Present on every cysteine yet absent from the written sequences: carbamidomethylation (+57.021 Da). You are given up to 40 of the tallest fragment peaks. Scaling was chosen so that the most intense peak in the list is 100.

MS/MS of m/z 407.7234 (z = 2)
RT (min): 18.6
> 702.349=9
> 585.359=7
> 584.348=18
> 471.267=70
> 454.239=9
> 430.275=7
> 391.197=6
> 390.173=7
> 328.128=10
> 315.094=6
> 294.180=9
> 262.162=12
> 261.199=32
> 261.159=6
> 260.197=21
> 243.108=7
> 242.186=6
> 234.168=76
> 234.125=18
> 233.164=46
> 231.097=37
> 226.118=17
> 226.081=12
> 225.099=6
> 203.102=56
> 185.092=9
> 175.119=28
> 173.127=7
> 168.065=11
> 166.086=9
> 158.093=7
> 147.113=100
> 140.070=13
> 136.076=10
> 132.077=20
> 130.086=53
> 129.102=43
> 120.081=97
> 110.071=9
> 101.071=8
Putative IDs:
1. TEIPQAR: highly likely
PTMs: none; Formula: C34H59N11O12; Theoretical neutral mass: 813.4345 Da; Protein: FI01423p (GstE3, A1ZB68); Residues: 124-130; Measured neutral mass: 813.432 Da
Marked peaks: y1 175.12, y4 471.27, y5 584.35, b2 231.10, y1-NH3 158.09, y4-NH3 454.24, a2 203.10, immonium Q 101.07

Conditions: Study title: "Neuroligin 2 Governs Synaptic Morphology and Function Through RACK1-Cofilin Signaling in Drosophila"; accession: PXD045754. The sample was prepared from Drosophila melanogaster. Sample details: extract: affinity pull-down. Proteolysis: trypsin. Spectra from Q Exactive, fragmentation method HCD.